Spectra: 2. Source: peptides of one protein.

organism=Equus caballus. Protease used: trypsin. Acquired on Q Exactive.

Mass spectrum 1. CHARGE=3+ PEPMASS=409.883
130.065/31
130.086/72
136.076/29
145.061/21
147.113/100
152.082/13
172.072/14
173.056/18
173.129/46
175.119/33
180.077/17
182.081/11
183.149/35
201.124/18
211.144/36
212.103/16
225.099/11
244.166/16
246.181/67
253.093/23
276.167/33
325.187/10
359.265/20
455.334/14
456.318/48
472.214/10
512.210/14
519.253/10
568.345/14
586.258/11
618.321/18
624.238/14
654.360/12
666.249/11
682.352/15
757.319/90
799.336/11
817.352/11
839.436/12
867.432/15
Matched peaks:
* 147.113 = y1
* 246.181 = y2
* 359.265 = y3
* 456.318 = y4
* 173.056 = b2
* 586.258 = b5
* 130.086 = y1-NH3
* 145.061 = a2
* 472.214 = ERDA internal
Peptide call: DGQERDAPIVK (confidence 99%)

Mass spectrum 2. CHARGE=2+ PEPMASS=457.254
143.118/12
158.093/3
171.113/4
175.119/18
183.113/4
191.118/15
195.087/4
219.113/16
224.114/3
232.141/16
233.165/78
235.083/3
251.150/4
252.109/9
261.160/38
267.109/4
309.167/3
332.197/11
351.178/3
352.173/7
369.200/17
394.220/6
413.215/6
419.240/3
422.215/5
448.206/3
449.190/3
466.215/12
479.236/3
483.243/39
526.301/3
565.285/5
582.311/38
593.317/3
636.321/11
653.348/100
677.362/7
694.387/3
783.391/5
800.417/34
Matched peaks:
* 175.119 = y1
* 232.141 = y2
* 369.200 = y3
* 483.243 = y4
* 582.311 = y5
* 653.348 = y6
* 800.417 = y7
* 261.160 = b2
* 332.197 = b3
* 158.093 = y1-NH3
* 352.173 = y3-NH3
* 466.215 = y4-NH3
* 565.285 = y5-NH3
* 636.321 = y6-NH3
* 783.391 = y7-NH3
* 233.165 = a2
* 143.118 = AV-CO internal
* 171.113 = AV internal
* 191.118 = FA-CO internal
* 195.087 = HG internal
* 219.113 = FA internal
* 224.114 = NH-CO internal
* 252.109 = NH internal
* 351.178 = VNH internal
* 422.215 = AVNH internal
Peptide call: IFAVNHGR (confidence 99%)

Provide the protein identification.
Fibronectin (FN1, Q28377).